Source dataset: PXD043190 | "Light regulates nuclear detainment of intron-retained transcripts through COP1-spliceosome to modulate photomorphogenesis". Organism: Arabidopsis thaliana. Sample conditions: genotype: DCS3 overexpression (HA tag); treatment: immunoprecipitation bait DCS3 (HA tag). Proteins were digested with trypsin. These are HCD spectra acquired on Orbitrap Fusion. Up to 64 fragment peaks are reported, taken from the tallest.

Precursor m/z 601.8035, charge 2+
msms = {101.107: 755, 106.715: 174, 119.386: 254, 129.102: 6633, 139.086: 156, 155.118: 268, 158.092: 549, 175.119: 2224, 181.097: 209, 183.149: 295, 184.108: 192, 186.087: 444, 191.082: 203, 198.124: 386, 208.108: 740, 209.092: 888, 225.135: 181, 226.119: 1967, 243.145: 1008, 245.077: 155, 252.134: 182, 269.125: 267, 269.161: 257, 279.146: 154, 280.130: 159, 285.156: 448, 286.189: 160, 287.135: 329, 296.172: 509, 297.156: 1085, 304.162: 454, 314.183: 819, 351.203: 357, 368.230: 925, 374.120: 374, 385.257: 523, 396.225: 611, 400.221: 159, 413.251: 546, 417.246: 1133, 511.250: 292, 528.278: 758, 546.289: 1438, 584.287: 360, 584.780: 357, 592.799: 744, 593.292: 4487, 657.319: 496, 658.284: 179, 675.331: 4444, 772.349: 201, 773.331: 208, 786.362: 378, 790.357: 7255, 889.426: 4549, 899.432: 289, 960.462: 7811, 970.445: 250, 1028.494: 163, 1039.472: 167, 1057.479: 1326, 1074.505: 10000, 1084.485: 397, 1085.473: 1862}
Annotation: 158.092 [y1-NH3], 175.119 [y1], 269.125 [b2-NH3], 287.135 [y2-NH3], 304.162 [y2], 400.221 [y3-NH3], 417.246 [y3], 511.250 [b4-NH3], 528.278 [b4], 546.289 [y4], 592.799 [prec-H2O++], 593.292 [prec-NH3++], 657.319 [b5], 675.331 [y5], 786.362 [b6], 1028.494 [b8]
Best candidate: RELEEEIER (99%)
Monoisotopic mass: 1201.5939 Da | Bond coverage: 5 of 8 | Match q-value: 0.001 | Precursor neutral mass: 1201.592 Da